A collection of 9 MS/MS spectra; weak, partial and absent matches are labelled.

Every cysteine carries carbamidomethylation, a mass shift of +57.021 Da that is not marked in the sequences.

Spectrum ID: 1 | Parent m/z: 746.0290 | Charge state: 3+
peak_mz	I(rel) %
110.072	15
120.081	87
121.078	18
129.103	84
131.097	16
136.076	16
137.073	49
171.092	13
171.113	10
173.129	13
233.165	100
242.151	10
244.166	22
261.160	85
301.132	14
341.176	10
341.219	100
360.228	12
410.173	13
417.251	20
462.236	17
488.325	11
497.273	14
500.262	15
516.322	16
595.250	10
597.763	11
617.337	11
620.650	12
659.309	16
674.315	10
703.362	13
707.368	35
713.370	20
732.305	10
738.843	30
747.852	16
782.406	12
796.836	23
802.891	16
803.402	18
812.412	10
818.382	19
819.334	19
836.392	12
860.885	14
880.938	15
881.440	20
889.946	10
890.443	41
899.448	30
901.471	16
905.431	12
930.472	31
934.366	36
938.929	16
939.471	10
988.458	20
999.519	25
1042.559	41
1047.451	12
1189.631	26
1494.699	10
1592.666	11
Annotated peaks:
mz,ion
244.166,y2 +PK
341.219,y3 +P
171.113,y3^2
595.250,y5 +SS(ph)
732.305,y6 +H
819.334,y7 +S
410.173,y7^2
934.366,y8 +D
1047.451,y9 +L
597.763,y10^2 +F
1592.666,y14
796.836,y14^2
860.885,y15^2 +K
938.929,y17^2 +GV
988.458,y18^2 +V
659.309,y18^3
261.160,b2 +FL
360.228,b3 +V
417.251,b4 +G
516.322,b5 +V
1042.559,b10
1189.631,b11 +F
129.103,y1-H2O
497.273,y5-H3PO4
836.392,y8-H3PO4
1494.699,y14-H3PO4
747.852,y14-H3PO4^2
889.946,y17-H3PO4^2
939.471,y18-H3PO4^2
812.412,b15-H2O^2
899.448,b17-H3PO4^2
233.165,a2
488.325,a5
713.370,p-H3PO4^3
110.072,imm. H
120.081,imm. F
Peptide: FLVGVKPADDFLDSHSS(ph)PPK
P(correct): 75%
Close rivals: FLVGVKPADDFLDSHS(ph)SPPK (20%)
Same sequence; the site is what is uncertain.
Species: Arabidopsis thaliana

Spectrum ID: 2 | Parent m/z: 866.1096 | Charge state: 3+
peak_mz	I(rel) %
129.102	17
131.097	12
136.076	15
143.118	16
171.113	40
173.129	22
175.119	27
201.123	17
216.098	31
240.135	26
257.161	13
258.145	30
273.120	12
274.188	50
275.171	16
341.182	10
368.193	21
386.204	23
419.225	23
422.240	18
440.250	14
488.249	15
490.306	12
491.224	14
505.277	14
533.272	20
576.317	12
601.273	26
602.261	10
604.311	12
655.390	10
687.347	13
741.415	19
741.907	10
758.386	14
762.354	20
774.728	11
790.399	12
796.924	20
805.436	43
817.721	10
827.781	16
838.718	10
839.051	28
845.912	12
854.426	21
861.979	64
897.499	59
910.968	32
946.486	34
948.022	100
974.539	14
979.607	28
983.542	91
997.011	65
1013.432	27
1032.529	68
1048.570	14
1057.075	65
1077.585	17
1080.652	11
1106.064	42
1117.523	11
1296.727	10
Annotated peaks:
mz,ion
175.119,y1 +R
274.188,y2 +V
1077.585,y9
790.399,y14^2
854.426,y15^2 +Q
910.968,y16^2 +I
946.486,y17^2 +A
997.011,y18^2 +T
1032.529,y19^2 +A
1106.064,y20^2 +F
171.113,b2 +LG
258.145,b3 +S
386.204,b4 +Q
533.272,b5 +F
604.311,b6 +A
257.161,y2-NH3
655.390,y6-H3PO4
979.607,y9-H3PO4
490.306,y9-H3PO4^2
1080.652,y10-H3PO4
1296.727,y12-H3PO4
741.415,y14-H3PO4^2
805.436,y15-H3PO4^2
845.912,y15-NH3^2
861.979,y16-H3PO4^2
897.499,y17-H3PO4^2
948.022,y18-H3PO4^2
983.542,y19-H3PO4^2
1057.075,y20-H3PO4^2
240.135,b3-H2O
368.193,b4-H2O
687.347,b7-H2O
758.386,b8-H2O
143.118,a2
505.277,a5
576.317,a6
216.098,int. SQ
273.120,int. GSQ
741.907,y14-H3PO4^2+i
Peptide: LGSQFATAIQNASETPKVQVAT(ph)VR
P(correct): 98%
Species: Arabidopsis thaliana; Order not fixed by the main ion series: L1-G2, N11-T15, P16-T22

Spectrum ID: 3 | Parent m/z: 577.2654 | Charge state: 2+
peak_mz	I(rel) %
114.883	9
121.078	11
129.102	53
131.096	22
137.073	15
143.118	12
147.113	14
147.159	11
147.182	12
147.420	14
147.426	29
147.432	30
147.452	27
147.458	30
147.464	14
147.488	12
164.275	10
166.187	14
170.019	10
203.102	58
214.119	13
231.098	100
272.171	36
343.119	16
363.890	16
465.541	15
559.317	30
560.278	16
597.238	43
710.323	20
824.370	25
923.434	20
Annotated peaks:
mz,ion
272.171,y2 +PR
597.238,y5 +GTS(ph)
710.323,y6 +L
824.370,y7 +N
923.434,y8 +V
231.098,b2 +TE
203.102,a2
Peptide: TEVNLGTS(ph)PR
P(correct): 95%
Species: Arabidopsis thaliana; Order not fixed by the main ion series: T1-E2, G6-S8, P9-R10

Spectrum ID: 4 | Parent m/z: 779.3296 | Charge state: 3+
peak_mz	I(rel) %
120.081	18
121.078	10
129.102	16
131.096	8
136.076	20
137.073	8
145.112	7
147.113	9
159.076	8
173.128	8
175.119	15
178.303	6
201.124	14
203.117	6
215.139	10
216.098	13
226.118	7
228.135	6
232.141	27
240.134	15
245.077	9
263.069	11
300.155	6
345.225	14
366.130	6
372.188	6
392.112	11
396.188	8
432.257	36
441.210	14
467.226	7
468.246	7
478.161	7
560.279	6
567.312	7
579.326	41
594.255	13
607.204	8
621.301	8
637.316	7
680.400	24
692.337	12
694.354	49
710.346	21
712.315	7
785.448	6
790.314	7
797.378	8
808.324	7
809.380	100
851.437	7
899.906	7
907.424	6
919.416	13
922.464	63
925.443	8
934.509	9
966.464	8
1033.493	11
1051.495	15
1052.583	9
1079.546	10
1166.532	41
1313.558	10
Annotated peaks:
mz,ion
175.119,y1 +R
232.141,y2 +G
345.225,y3 +I
432.257,y4 +S
579.326,y5 +F
694.354,y6 +D
809.380,y7 +D
922.464,y8 +L
1166.532,y10 +DE
1313.558,y11 +M(ox)
159.076,b2 +AS
372.188,b4 +VN
808.324,b8
396.188,y7-H2O^2
1033.493,y9-H2O
712.315,y12-H2O^2
240.134,b3-H2O
441.210,b5-H3PO4
710.346,b8-H3PO4
790.314,b8-H2O
797.378,b9-H3PO4
925.443,b10-H3PO4
173.128,int. SI-CO
201.124,int. SI
216.098,int. SQ
245.077,int. DE
263.069,int. M(ox)D
392.112,int. M(ox)DE
478.161,int. SQM(ox)D
120.081,imm. F
Peptide: ASVNS(ph)PTASQM(ox)DELDDFSIGR
P(correct): 95%
Order not fixed by the main ion series: A1-S2, V3-N4, S5-A8, S9-Q10, D12-E13

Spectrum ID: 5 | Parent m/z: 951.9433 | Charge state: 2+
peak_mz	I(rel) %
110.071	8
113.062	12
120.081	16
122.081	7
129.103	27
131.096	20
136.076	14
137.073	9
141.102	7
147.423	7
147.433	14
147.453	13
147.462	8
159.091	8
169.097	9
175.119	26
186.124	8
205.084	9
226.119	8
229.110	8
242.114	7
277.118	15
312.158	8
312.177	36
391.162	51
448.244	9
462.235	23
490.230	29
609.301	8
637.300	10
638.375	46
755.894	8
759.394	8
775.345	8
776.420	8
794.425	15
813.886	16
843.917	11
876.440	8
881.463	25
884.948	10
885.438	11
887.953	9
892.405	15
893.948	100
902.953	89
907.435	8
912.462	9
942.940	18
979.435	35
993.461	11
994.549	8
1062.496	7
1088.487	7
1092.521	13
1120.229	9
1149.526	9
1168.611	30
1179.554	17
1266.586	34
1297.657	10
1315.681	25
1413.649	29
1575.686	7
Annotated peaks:
mz,ion
175.119,y1 +R
312.177,y2 +H
638.375,y5 +PTK
892.405,y7 +SS(ph)
979.435,y8 +S
1092.521,y9 +I
1179.554,y10 +S
1266.586,y11 +S
1413.649,y12 +F
813.886,y14^2 +NV
277.118,b2 +FE
391.162,b3 +N
490.230,b4 +V
637.300,b5 +F
794.425,y7-H3PO4
881.463,y8-H3PO4
994.549,y9-H3PO4
1168.611,y11-H3PO4
1315.681,y12-H3PO4
993.461,b9-H2O
462.235,a4
609.301,a5
902.953,p-H3PO4^2
942.940,p-H2O^2
110.071,imm. H
120.081,imm. F
Peptide: FENVFSSISSS(ph)PTKHR
P(correct): 95%
Order not fixed by the main ion series: F1-E2, S10-S11, P12-K14

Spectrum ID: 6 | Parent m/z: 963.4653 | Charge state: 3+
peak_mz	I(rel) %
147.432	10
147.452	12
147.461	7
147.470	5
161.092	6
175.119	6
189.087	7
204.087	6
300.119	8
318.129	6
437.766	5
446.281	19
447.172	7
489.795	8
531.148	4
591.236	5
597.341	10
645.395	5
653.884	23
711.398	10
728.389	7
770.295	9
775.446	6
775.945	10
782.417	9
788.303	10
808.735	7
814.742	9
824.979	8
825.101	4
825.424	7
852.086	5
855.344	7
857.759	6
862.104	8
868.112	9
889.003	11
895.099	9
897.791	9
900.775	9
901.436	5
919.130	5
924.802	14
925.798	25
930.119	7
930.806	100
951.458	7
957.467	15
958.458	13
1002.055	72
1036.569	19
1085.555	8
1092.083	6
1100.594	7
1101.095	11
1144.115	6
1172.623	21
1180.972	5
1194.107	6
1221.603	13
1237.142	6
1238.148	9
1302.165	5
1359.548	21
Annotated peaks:
mz,ion
175.119,y1 +R
446.281,y8^2
489.795,y9^2 +S
597.341,y12^2 +GSA
653.884,y13^2 +L
711.398,y14^2 +D
775.446,y15^2 +K
824.979,y16^2 +V
889.003,y17^2 +Q
1002.055,y19^2 +PE
1085.555,y20^2 +S(ph)
1221.603,y23^2 +GSQ
857.759,y24^3 +E
900.775,y25^3 +E
189.087,b2 +TS
318.129,b3 +E
447.172,b4 +E
437.766,y8-NH3^2
1036.569,y20-H3PO4^2
1100.594,y21-H3PO4^2
1144.115,y22-H3PO4^2
1172.623,y23-H3PO4^2
1237.142,y24-H3PO4^2
300.119,b3-H2O
788.303,b8-H3PO4
161.092,a2
930.806,p-H3PO4^3
957.467,p-H2O^3
775.945,y15^2+i
1101.095,y21-H3PO4^2+i
Peptide: TSEEGSQS(ph)PEQVKDLGSASPPVARPVR
P(correct): 99%
Order not fixed by the main ion series: T1-S2, G5-Q7, P9-E10, G16-A18, P20-V26

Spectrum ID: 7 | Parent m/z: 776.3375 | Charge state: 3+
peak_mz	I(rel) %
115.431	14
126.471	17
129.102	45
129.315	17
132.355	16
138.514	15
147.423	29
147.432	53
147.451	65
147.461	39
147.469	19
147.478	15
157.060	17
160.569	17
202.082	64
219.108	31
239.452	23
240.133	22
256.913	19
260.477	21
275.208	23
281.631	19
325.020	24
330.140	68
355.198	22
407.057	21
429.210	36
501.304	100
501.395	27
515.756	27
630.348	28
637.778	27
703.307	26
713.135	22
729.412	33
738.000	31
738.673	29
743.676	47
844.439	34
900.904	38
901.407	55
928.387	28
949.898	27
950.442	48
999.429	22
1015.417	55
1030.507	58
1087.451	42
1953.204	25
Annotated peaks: none
Peptide: no confident match

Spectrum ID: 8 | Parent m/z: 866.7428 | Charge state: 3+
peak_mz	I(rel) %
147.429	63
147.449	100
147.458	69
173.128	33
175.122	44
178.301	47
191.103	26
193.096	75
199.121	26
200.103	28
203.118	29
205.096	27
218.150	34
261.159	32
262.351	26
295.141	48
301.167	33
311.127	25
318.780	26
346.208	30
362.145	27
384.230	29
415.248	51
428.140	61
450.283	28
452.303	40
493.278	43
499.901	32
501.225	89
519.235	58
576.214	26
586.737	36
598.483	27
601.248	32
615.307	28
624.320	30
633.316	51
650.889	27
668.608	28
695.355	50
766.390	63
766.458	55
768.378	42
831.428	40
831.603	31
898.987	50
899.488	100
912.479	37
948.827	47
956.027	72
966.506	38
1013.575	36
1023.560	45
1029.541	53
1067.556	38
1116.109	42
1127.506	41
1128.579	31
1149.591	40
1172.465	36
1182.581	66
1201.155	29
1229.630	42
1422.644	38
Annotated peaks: none
Peptide: none found

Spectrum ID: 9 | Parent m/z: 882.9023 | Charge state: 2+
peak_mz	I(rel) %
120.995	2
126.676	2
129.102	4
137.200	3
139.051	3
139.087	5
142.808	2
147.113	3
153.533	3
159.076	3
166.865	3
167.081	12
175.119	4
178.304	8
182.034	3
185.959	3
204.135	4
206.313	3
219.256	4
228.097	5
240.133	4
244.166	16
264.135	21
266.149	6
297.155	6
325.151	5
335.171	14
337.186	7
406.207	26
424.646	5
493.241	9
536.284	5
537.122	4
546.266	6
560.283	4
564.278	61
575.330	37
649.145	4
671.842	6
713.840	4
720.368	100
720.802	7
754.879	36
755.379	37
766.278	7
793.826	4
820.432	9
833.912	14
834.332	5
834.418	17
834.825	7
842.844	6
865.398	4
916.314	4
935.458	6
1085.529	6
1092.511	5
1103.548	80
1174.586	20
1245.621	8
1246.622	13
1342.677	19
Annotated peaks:
mz,ion
147.113,y1 +K
244.166,y2 +P
575.330,y5 +PPH
820.432,y8 +SSA
935.458,y9 +D
1103.548,y11 +PA
1174.586,y12 +A
1245.621,y13 +A
1342.677,y14 +P
671.842,y14^2
720.368,y15^2 +P
159.076,b2 +SA
129.102,y1-H2O
1085.529,y11-H2O
754.879,y16-H3PO4^2
228.097,b3-H3PO4
325.151,b4-H3PO4
493.241,b6-H3PO4
564.278,b7-H3PO4
833.912,p-H3PO4^2
240.133,int. PAA
266.149,int. PPA
337.186,int. PPAA
755.379,y16-H3PO4^2+i
834.418,p-H3PO4^2+i
1246.622,y13+i
Peptide: SAS(ph)PPAAPADSSAPPHPK
P(correct): 95%
Species: Arabidopsis thaliana; Order not fixed by the main ion series: S1-A2, P8-A9, S11-A13, P14-H16

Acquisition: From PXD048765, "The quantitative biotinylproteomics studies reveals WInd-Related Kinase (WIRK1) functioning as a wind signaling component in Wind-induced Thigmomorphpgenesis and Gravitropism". Derived from Arabidopsis thaliana. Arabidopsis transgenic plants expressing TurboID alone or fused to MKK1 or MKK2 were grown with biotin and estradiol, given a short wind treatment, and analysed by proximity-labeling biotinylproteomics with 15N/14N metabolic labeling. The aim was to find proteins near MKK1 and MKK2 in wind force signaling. The instrument used was Orbitrap Fusion Lumos.